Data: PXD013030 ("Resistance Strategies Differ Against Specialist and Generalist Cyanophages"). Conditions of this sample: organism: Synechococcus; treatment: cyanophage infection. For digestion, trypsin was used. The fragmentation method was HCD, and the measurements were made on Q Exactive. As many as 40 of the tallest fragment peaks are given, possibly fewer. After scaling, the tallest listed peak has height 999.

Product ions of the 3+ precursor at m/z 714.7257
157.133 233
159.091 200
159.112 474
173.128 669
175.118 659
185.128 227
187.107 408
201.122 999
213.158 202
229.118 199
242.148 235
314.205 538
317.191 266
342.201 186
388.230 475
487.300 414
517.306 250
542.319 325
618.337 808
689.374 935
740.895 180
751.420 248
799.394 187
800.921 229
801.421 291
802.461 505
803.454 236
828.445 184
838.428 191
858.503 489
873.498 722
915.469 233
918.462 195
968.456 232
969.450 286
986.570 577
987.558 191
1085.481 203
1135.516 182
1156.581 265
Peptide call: TVLVEPTSGNTGIALAMVAAAR
Confidence: 99%
Modifications: none | Elemental formula: C92H160N26O30S | Calculated mass: 2141.1514 Da | Matched intensity: 69% | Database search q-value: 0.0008 | Order not shown by the fragments: T1-V2, V4-E5, P6-G12
Assignments: 157.133 -> internal IA-CO; 173.128 -> a_2; 175.118 -> y_1; 185.128 -> internal IA; 201.122 -> b_2; 213.158 -> internal VL; 229.118 -> internal VE; 242.148 -> internal GIA; 314.205 -> b_3; 317.191 -> y_3; 342.201 -> internal LVE; 388.230 -> y_4; 487.300 -> y_5; 542.319 -> b_5; 618.337 -> y_6; 689.374 -> y_7; 800.921 -> y_17 2+; 801.421 -> y_17 2+ isotope; 802.461 -> y_8; 873.498 -> y_9; 986.570 -> y_10; 1156.581 -> b_12